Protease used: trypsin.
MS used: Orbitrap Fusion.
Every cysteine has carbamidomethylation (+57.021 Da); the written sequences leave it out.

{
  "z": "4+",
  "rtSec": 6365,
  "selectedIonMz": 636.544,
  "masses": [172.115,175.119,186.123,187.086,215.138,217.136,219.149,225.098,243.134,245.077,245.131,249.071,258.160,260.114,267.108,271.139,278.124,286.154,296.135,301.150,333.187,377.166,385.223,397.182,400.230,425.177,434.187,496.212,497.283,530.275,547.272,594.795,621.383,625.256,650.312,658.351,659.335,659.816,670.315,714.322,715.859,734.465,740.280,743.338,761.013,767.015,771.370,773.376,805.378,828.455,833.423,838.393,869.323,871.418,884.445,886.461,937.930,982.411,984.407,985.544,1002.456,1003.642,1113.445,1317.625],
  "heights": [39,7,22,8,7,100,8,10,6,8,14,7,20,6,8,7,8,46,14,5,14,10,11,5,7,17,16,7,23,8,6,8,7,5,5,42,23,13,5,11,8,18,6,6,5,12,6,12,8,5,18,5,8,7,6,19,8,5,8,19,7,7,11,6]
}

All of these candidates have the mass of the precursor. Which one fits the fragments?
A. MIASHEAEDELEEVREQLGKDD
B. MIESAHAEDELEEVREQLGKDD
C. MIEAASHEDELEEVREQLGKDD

MIASHEAEDELEEVREQLGKDD, option A. Matching the b and y ions to the spectrum gives 16 for A, 13 for B and 12 for C.

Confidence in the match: almost certain
Annotation: 217.14 a2, 245.13 b2, 249.07 y2, 278.12 int ASH-H2O, 296.14 int ASH, 301.15 int GKD, 377.17 y3, 425.18 int ASHE, 434.19 y4, 530.28 y9++, 547.27 y5, 594.80 y10++, 650.31 y11-H2O++, 714.32 y18+++, 715.86 y12++, 743.34 y19+++, 767.02 y20+++, 771.37 y13-H2O++, 937.93 y16++, 984.41 b9, 1002.46 y17++, 1113.45 b10, 1317.63 y11